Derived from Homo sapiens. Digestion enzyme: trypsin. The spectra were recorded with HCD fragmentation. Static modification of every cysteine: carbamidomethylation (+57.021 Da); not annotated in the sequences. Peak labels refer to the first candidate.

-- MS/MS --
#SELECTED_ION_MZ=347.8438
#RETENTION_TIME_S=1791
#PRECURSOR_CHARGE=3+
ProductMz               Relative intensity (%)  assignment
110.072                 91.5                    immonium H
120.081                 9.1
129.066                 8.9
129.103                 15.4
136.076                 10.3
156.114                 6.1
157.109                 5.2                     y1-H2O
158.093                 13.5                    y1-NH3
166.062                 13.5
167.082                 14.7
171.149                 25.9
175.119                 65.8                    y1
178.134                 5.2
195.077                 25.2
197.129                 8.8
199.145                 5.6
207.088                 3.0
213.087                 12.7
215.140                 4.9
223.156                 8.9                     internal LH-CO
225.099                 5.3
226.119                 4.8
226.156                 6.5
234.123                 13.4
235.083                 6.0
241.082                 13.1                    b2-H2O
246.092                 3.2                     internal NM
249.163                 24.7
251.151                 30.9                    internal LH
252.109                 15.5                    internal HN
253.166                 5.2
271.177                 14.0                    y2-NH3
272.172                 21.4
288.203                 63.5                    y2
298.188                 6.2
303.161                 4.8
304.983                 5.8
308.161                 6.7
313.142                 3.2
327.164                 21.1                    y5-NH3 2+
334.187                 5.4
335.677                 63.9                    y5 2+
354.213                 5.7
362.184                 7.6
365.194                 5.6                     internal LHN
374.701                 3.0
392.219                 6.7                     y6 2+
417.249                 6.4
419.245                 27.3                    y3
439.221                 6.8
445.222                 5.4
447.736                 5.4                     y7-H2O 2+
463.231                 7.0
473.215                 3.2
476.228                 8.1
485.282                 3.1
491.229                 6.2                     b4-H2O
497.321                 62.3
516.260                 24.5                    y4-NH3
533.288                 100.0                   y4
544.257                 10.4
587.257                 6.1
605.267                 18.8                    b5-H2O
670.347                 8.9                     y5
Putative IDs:
* EELHNMLR [confident]
Matched intensity: 59%; Backbone bonds with an ion: 6 of 7; Source protein: Chromatin-remodeling ATPase INO80 (INO80, Q9ULG1); Protein's organism: Homo sapiens; Order taken from the database: none